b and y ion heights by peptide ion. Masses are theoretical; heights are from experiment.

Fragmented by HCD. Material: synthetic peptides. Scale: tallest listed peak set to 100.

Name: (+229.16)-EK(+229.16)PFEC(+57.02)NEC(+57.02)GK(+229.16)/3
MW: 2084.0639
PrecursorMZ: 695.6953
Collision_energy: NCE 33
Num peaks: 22
358.739 79 b2 2+
359.213 25 b1
376.276 25 y1
407.265 6 b3 2+
433.297 67 y2
480.800 39 b4 2+
545.321 92 b5 2+
593.328 100 y3
625.336 43 b6 2+
682.358 67 b7 2+
685.308 9 y9 2+
716.471 32 b2
722.370 42 y4
746.879 69 b8 2+
826.894 23 b9 2+
836.413 38 y5
855.405 21 b10 2+
863.936 27 y10 2+
996.444 37 y6
1089.635 17 b5
1125.487 19 y7
1369.608 31 y9

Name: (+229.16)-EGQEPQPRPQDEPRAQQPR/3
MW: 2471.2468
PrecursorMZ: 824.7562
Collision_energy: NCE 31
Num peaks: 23
175.119 5 y1
272.172 7 y2
359.213 7 b1
426.744 92 y7 2+
491.265 79 y8 2+
544.293 8 b3
576.304 9 b8 2+
599.326 5 y5
661.334 7 y11 2+
673.335 47 b4
746.373 100 b11 2+
810.894 31 b12 2+
852.480 20 y7
898.447 6 b6
900.467 70 y15 2+
937.471 6 b14 2+
981.522 43 y8
1057.528 7 y18 2+
1101.048 5 b17 2+
1149.575 9 b18 2+
1321.661 6 y11
1491.739 29 b11
1620.781 20 b12

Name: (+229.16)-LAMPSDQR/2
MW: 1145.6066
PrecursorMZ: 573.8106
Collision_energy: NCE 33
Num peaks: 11
175.119 8 y1
303.178 100 y2
343.254 11 b1
414.291 16 b2
545.332 24 b3
602.289 5 y5
729.417 3 b5
733.330 2 y6
804.367 7 y7
844.444 42 b6
972.502 2 b7

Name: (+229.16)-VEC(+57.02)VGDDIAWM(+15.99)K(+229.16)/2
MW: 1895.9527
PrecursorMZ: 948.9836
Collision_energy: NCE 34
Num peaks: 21
329.239 100 b1
376.276 85 y1
458.281 87 b2
523.311 27 y2
618.312 65 b3
709.390 22 y3
717.380 50 b4
774.402 15 b5
780.428 18 y4
889.429 70 b6
893.512 19 y5
1004.456 93 b7
1008.539 14 y6
1117.540 37 b8
1123.566 3 y7
1180.587 11 y8
1188.577 42 b9
1279.655 3 y9
1374.656 13 b10
1439.686 3 y10
1568.729 3 y11

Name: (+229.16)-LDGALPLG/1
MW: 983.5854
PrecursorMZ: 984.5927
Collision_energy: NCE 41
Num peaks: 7
189.123 3 y2
286.176 9 y3
343.254 23 b1
458.281 70 b2
515.303 100 b3
586.340 78 b4
699.424 8 b5

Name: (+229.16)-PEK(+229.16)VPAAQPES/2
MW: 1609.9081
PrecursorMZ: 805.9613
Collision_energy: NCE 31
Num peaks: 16
235.092 3 y2
332.145 37 y3
456.266 4 b2
460.204 2 y4
505.326 1 b5 2+
540.845 12 b6 2+
576.363 24 b7 2+
640.392 100 b8 2+
688.919 2 b9 2+
699.331 7 y7
753.440 20 b10 2+
813.523 9 b3
912.592 19 b4
1080.682 5 b6
1151.719 9 b7
1279.777 16 b8

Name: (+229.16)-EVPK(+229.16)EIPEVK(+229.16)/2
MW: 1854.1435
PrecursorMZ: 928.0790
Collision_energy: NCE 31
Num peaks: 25
359.213 34 b1
376.276 30 y1
458.281 57 b2
475.344 23 y2
521.321 4 b5 2+
555.334 2 b3
577.863 7 b6 2+
604.387 2 y3
626.389 2 b7 2+
690.911 11 b8 2+
699.442 100 y8 2+
701.440 68 y4
740.445 11 b9 2+
748.976 55 y9 2+
814.524 17 y5
912.592 9 b4
943.566 10 y6
1041.635 32 b5
1154.719 46 b6
1251.771 1 b7
1300.824 3 y7
1380.814 16 b8
1397.877 54 y8
1479.882 11 b9
1496.945 8 y9

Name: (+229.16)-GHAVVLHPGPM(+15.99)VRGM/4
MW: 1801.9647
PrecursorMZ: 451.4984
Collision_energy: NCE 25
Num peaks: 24
212.629 10 b2 2+
248.147 9 b3 2+
297.682 8 b4 2+
315.194 4 b7 3+
347.216 21 b5 2+
353.672 10 y6 2+
366.552 11 b9 3+
382.183 2 y7 2+
403.758 8 b6 2+
424.251 17 b2
430.710 100 y8 2+
472.287 26 b7 2+
495.288 7 b3
549.325 3 b9 2+
555.781 3 y10 2+
594.356 4 b4
605.315 13 y11 2+
654.849 8 y12 2+
690.368 3 y13 2+
693.424 6 b5
706.337 8 y6
763.359 4 y7
806.509 19 b6
860.412 8 y8

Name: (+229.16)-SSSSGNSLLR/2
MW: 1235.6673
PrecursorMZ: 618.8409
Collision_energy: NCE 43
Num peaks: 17
175.119 100 y1
288.203 11 y2
317.202 17 b1
401.287 8 y3
404.234 12 b2
488.319 7 y4
491.266 15 b3
578.298 18 b4
602.362 4 y5
635.320 31 b5
659.383 7 y6
746.416 8 y7
749.363 51 b6
833.448 10 y8
836.395 67 b7
920.480 19 y9
949.479 20 b8

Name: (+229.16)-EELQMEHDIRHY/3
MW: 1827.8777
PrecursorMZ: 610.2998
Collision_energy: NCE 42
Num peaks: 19
182.081 4 y1
319.140 15 y2
359.213 21 b1
420.709 3 y6 2+
475.241 6 y3
488.255 100 b2
563.774 1 b7 2+
588.325 46 y4
601.339 58 b3
621.287 7 b8 2+
703.352 19 y5
729.398 60 b4
840.411 12 y6
860.439 13 b5
969.454 6 y7
989.481 10 b6
1100.494 5 y8
1228.553 1 y9
1241.567 1 b8